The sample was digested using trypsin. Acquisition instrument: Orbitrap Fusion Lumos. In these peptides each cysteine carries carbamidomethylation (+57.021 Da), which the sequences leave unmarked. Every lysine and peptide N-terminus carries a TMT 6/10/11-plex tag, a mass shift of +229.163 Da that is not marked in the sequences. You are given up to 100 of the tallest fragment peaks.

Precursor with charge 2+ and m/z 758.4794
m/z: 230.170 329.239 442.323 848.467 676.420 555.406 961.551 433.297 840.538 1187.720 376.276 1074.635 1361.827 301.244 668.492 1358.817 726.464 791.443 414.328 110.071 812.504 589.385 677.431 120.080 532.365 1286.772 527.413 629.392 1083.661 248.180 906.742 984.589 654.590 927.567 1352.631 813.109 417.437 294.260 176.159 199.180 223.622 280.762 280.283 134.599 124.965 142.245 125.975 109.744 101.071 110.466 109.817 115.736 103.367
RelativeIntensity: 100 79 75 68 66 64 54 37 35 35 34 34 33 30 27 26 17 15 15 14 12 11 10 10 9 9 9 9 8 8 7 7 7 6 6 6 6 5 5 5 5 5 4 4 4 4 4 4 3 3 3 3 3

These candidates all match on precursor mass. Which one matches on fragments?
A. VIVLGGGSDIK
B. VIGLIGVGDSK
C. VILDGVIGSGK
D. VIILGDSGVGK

Answer: D

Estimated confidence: near certain
Assignments: 230.170 intact tag | 301.244 a1 | 329.239 b1 | 376.276 y1 | 414.328 a2 | 433.297 y2 | 442.323 b2 | 527.413 a3 | 532.365 y3 | 555.406 b3 | 589.385 y4 | 668.492 b4 | 676.420 y5 | 791.443 y6 | 840.538 b6 | 848.467 y7 | 927.567 b7 | 961.551 y8 | 984.589 b8 | 1074.635 y9 | 1083.661 b9 | 1187.720 y10